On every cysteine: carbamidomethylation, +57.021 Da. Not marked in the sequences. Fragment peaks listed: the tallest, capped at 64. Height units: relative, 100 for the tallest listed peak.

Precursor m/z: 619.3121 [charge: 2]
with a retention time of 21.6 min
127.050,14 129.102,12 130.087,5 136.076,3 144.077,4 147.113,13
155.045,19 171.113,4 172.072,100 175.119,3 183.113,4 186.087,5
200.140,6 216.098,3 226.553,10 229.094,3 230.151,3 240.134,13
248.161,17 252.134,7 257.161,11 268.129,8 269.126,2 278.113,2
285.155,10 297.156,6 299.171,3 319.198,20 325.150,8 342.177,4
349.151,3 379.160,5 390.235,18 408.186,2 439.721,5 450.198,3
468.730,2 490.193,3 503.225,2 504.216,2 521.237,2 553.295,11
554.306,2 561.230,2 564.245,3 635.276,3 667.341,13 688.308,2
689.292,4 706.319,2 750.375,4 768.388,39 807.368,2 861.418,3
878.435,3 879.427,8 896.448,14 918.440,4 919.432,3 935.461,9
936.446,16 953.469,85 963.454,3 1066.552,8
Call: GNIGQTNYAATK 99%
Molecular formula: C52H84N16O19 | Calculated mass: 1236.6099 Da | Share of listed intensity explained: 82% | Cleavages seen: 10 of 11 | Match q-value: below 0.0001 | Protein: Ketoreductase domain-containing protein (Ferpe_0221, H9UA29) | Protein positions: 138-149 | Species: Fervidobacterium pennivorans | Residues the ladder does not order: G1-N2
Fragment ions:
129.102 → y1-H2O
130.087 → y1-NH3
136.076 → imm. Y
144.077 → a2
147.113 → y1
155.045 → b2-NH3
171.113 → internal-IG
172.072 → b2
186.087 → internal-GQ
216.098 → internal-TN
230.151 → y2-H2O
248.161 → y2
257.161 → a3
268.129 → b3-NH3
278.113 → internal-NY
285.155 → b3
299.171 → internal-IGQ
319.198 → y3
325.150 → b4-NH3
342.177 → b4
349.151 → internal-NYA
379.160 → internal-TNY
390.235 → y4
439.721 → y8-H2O^2+
450.198 → internal-TNYA
553.295 → y5
667.341 → y6
750.375 → y7-H2O
768.388 → y7
878.435 → y8-H2O
879.427 → y8-NH3
896.448 → y8
919.432 → b9
935.461 → y9-H2O
936.446 → y9-NH3
953.469 → y9
1066.552 → y10

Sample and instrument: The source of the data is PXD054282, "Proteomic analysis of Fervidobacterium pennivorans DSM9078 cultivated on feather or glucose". Taxonomy: Fervidobacterium pennivorans DSM 9078. Recorded for this sample: strain: DSM 9078; genome: CP003260. Protein cleavage by trypsin. Analysis was carried out on Orbitrap Exploris 480.